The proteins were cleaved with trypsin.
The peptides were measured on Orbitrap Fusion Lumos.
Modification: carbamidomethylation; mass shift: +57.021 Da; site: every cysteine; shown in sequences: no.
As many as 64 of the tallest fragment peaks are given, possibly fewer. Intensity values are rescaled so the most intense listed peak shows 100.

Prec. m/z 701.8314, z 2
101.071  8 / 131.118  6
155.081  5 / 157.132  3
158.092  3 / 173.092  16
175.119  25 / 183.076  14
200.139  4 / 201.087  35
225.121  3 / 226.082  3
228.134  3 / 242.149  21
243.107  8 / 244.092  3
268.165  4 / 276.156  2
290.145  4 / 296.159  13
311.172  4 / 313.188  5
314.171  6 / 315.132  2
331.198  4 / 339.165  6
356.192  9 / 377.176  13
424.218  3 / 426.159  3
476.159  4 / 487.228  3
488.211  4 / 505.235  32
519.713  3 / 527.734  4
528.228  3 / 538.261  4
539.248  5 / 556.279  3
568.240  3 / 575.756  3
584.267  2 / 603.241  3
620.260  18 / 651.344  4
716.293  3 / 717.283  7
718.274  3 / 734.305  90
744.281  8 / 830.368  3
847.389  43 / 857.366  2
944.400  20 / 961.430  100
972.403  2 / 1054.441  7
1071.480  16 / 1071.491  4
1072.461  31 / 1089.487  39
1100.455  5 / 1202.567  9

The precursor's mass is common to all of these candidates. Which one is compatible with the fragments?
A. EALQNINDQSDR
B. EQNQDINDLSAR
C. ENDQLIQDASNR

The answer is A.

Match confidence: 0.99
Matched peaks:
mz,ion
175.119,y1 +R
290.145,y2 +D
377.176,y3 +S
505.235,y4 +Q
620.260,y5 +D
734.305,y6 +N
847.389,y7 +I
961.430,y8 +N
1089.487,y9 +Q
1202.567,y10 +L
201.087,b2 +EA
314.171,b3 +L
158.092,y1-NH3
487.228,y4-H2O
488.211,y4-NH3
603.241,y5-NH3
716.293,y6-H2O
717.283,y6-NH3
830.368,y7-NH3
944.400,y8-NH3
1071.480,y9-H2O
1072.461,y9-NH3
183.076,b2-H2O
296.159,b3-H2O
424.218,b4-H2O
538.261,b5-H2O
539.248,b5-NH3
651.344,b6-H2O
173.092,a2
200.139,int. NI-CO
228.134,int. NI
242.149,int. LQ
243.107,int. QN
244.092,int. DQ
313.188,int. ALQ
356.192,int. LQN
101.071,imm. Q